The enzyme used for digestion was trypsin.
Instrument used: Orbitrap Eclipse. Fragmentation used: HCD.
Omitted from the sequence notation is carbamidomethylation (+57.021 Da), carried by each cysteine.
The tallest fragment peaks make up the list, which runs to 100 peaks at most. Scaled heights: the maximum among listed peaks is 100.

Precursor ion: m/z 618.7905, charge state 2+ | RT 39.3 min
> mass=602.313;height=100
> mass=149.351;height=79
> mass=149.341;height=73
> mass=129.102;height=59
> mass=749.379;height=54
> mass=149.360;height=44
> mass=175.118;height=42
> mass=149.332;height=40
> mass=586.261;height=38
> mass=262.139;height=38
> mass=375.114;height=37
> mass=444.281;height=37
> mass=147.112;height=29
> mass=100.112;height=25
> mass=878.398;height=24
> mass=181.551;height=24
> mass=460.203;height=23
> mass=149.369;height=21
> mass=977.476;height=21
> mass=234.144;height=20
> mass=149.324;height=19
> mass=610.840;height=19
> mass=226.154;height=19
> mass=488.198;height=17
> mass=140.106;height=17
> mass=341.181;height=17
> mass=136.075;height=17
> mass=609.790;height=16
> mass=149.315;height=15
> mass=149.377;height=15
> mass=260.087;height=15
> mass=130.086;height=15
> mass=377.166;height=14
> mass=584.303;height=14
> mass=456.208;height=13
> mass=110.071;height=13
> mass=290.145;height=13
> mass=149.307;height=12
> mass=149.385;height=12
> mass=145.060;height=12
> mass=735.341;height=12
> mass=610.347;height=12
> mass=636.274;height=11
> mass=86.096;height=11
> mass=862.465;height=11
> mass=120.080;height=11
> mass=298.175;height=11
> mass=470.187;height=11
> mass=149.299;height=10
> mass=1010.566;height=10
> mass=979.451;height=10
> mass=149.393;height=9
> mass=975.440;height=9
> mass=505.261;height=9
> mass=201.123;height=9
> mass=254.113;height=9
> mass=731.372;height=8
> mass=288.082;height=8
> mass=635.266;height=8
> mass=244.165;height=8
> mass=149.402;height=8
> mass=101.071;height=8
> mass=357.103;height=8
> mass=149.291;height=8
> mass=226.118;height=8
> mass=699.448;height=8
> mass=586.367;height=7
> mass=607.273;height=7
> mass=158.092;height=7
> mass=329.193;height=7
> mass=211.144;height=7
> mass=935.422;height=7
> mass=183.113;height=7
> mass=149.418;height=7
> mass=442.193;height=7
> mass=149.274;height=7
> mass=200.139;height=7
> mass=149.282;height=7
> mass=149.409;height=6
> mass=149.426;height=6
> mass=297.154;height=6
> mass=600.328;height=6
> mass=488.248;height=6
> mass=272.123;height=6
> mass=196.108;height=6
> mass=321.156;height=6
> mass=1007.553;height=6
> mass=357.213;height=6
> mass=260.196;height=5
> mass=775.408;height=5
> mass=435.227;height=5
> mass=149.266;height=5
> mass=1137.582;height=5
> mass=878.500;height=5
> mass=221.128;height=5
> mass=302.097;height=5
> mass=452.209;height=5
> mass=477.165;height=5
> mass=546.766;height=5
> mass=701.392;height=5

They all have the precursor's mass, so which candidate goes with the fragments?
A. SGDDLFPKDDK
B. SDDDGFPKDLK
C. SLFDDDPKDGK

Best fit: A
Matched b and y ion counts: 14 for A, 2 for B and 2 for C.

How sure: 0.99
Annotated peaks:
y1 147.112
y2 262.139
y3 377.166
y4 505.261
y5 602.313
y6 749.379
y7 862.465
y9(2+) 546.766
b2 145.060
b3 260.087
b4 375.114
b5 488.198
b6 635.266
b9 975.440
y1-H2O 129.102
y1-NH3 130.086
y5-H2O 584.303
y6-H2O 731.372
b4-H2O 357.103
b5-H2O 470.187
a5 460.203
a6 607.273
p-H2O(2+) 609.790
int GDD 288.082
int PKD 341.181
int PKDD 456.208
int FPKD 488.248
Imm-L/I 86.096
Imm-F 120.080